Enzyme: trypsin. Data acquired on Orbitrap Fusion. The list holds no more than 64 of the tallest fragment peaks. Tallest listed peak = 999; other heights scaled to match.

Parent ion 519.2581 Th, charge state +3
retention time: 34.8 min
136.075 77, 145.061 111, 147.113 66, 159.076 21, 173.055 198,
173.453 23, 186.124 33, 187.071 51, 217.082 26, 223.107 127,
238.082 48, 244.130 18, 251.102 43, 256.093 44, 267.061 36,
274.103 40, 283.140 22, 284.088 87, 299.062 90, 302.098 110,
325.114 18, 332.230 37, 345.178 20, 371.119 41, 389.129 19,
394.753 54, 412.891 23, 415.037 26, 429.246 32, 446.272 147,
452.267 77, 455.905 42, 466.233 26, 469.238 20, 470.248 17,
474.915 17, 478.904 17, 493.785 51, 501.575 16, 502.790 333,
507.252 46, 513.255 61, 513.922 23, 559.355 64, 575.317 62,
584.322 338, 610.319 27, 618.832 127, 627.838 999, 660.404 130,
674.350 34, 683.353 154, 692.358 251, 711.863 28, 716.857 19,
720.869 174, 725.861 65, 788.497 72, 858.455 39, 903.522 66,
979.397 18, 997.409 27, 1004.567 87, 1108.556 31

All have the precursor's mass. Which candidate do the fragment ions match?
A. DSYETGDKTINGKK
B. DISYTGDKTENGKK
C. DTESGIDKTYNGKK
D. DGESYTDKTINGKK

Option: D; peptide: DGESYTDKTINGKK. Tally of matched b and y ions: 11 for A, 5 for B, 5 for C and 19 for D.

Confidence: 99%
Peaks accounted for: imm. Y = 136.075; a(2) = 145.061; y(1) = 147.113; GE-CO internal = 159.076; b(2) = 173.055; GK internal = 186.124; GE internal = 187.071; ES internal = 217.082; SY-CO internal = 223.107; DK internal = 244.130; SY internal = 251.102; a(3) = 274.103; b(3)-H2O = 284.088; b(3) = 302.098; y(3) = 332.230; TDK internal = 345.178; b(4)-H2O = 371.119; b(4) = 389.129; y(7) 2+ = 394.753; y(4)-NH3 = 429.246; y(4) = 446.272; y(8) 2+ = 452.267; y(9)-H2O 2+ = 493.785; y(9) 2+ = 502.790; precursor-H2O 3+ = 513.255; y(5) = 559.355; y(10)-H2O 2+ = 575.317; y(10) 2+ = 584.322; y(11)-H2O 2+ = 618.832; y(11) 2+ = 627.838; y(6) = 660.404; y(12)-H2O 2+ = 683.353; y(12) 2+ = 692.358; y(13)-H2O 2+ = 711.863; y(13) 2+ = 720.869; y(7) = 788.497; y(8) = 903.522; b(9)-H2O = 979.397; b(9) = 997.409; y(9) = 1004.567